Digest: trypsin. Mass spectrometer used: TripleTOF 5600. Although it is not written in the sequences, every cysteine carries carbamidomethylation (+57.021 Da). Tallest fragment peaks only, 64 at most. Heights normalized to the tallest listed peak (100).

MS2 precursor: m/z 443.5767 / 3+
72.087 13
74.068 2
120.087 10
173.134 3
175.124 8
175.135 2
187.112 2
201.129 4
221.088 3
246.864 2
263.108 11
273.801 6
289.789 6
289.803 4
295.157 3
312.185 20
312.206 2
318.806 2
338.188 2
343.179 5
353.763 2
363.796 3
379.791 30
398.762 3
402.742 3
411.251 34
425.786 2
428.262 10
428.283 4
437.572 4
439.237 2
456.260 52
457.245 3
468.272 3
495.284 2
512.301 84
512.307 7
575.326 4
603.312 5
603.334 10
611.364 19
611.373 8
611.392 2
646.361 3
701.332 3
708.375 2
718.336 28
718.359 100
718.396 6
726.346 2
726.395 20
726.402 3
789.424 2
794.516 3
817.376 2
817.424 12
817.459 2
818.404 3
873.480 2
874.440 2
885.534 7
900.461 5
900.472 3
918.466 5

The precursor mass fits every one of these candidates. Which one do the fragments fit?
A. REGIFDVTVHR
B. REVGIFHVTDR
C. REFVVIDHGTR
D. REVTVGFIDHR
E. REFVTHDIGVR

Option A. Matched b and y ions stand at 13 for A, 1 for B, 1 for C, 3 for D and 1 for E.

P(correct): 99%
Annotated peaks: int VT-28 = 173.13, y1 = 175.12, int VT = 201.13, int FD = 263.11, y2-17 = 295.16, y2 = 312.19, int TVH = 338.19, b3 = 343.18, y3 = 411.25, a4 = 428.26, p-18^3 = 437.57, b4-17 = 439.24, b4 = 456.26, y4-17 = 495.28, y4 = 512.30, b5 = 603.33, y5 = 611.36, b6-17 = 701.33, y6-18 = 708.38, b6 = 718.36, y6 = 726.40, a7 = 789.42, b7 = 817.42, y7 = 873.48, b8-18 = 900.46, b8 = 918.47